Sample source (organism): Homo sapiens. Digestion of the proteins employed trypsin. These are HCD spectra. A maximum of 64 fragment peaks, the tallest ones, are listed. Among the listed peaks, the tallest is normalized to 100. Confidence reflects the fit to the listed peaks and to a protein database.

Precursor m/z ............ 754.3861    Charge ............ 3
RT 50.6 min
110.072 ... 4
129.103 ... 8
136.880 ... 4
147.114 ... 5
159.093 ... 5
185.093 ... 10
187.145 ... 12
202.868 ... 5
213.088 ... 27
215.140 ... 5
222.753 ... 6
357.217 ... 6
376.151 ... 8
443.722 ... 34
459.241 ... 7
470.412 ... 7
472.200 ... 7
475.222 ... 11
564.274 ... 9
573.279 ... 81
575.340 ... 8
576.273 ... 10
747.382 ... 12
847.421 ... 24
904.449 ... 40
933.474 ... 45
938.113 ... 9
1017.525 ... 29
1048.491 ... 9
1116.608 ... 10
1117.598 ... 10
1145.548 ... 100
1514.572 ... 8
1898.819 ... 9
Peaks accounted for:
y1 +K: 147.11
y5: 575.34
y7 +GD: 747.38
y8 +W: 933.47
y9 +D: 1048.49
y10 +P: 1145.55
y10++: 573.28
b7: 847.42
b8 +G: 904.45
b9 +I: 1017.53
b10 +V: 1116.61
y1-H2O: 129.10
y3-H2O: 357.22
y10-H2O++: 564.27
b8-H2O++: 443.72
int PD-CO: 185.09
int PD: 213.09
int PDY: 376.15
int PDYV: 475.22
Imm-W: 159.09
Best hit: (ac)-KPDYVTTGIVPDWGDSIEVK, very likely
Calculated monoisotopic mass: 2260.1263 Da; Mass error: +4.5 ppm; Matched intensity: 82%; Bonds covered: 9 of 19; Taxon: Homo sapiens; Order taken from the database: K1-T7, G14-D15, S16-V19